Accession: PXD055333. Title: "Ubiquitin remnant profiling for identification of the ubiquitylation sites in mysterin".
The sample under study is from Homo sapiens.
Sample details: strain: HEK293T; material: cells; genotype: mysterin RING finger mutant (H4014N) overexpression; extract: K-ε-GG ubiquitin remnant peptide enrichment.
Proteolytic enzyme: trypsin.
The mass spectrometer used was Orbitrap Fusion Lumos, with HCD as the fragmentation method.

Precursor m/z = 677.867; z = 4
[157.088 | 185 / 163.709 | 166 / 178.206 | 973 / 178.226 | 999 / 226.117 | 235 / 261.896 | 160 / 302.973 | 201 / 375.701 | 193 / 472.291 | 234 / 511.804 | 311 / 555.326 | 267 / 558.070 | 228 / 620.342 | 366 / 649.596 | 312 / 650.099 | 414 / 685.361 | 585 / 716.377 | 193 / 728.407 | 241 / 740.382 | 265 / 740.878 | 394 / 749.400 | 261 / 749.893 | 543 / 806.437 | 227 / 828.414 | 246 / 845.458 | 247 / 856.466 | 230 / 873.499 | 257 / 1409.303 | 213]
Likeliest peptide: LPQEFLQK(gg)LQMESPDLPKPLSR (0.90)
Mods: a diglycine remnant of ubiquitin on K8
Elemental formula: C121H198N32O36S
Calculated monoisotopic mass: 2707.4367 Da
Explained intensity: 33%
Bonds covered: 8 of 21
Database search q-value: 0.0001
Species: Homo sapiens
Observed mass: 2707.439 Da
Assigned peaks: {"472.291": "y4", "511.804": "y9²⁺", "555.326": "y10²⁺", "685.361": "y12²⁺", "728.407": "b6", "740.382": "y13-H2O²⁺", "740.878": "y13-NH3²⁺", "749.400": "y13²⁺", "845.458": "b21³⁺", "856.466": "b7"}